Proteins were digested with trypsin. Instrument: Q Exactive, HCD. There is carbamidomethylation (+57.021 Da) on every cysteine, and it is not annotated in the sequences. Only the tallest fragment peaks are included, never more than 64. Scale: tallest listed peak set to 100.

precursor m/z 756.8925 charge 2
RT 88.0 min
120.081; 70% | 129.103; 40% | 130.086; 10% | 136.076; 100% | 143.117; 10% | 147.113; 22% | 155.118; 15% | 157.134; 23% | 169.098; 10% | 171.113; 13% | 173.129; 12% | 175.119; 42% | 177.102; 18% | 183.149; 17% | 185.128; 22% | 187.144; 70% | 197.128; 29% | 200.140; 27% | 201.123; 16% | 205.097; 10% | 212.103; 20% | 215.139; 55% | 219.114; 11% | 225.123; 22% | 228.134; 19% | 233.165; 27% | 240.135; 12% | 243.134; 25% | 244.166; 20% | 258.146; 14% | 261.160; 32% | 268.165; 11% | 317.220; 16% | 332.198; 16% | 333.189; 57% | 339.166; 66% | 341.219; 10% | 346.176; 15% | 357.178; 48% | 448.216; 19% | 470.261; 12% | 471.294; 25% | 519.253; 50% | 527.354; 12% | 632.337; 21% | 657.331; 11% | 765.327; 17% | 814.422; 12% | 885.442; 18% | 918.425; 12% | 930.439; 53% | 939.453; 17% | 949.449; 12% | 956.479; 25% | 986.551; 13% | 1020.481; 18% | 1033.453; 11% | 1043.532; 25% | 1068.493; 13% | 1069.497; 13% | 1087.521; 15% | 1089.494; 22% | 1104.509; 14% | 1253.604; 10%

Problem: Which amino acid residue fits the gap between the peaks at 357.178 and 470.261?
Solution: The match is leucine or isoleucine (L/I): gap 113.083, residue mass 113.084.

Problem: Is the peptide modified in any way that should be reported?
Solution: None.

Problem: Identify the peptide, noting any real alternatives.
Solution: ELNLISWNNNAPK
Confidence: 99%
Also possible: none

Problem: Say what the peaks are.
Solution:
- 147.113: y1
- 244.166: y2
- 657.331: y6
- 930.439: y8
- 1043.532: y9
- 243.134: b2
- 357.178: b3
- 470.261: b4
- 129.103: y1-H2O
- 130.086: y1-NH3
- 225.123: b2-H2O
- 339.166: b3-H2O
- 215.139: a2
- 341.219: LNL internal

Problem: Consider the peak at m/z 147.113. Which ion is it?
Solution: m/z 147.113 corresponds to y1, i.e. the last residue (K), charge 1+.

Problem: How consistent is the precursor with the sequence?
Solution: The expected m/z is 756.8939, making the error -1.8 ppm.

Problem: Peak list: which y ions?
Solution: y1, y2, y6, y8 and y9.

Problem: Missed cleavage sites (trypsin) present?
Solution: Zero.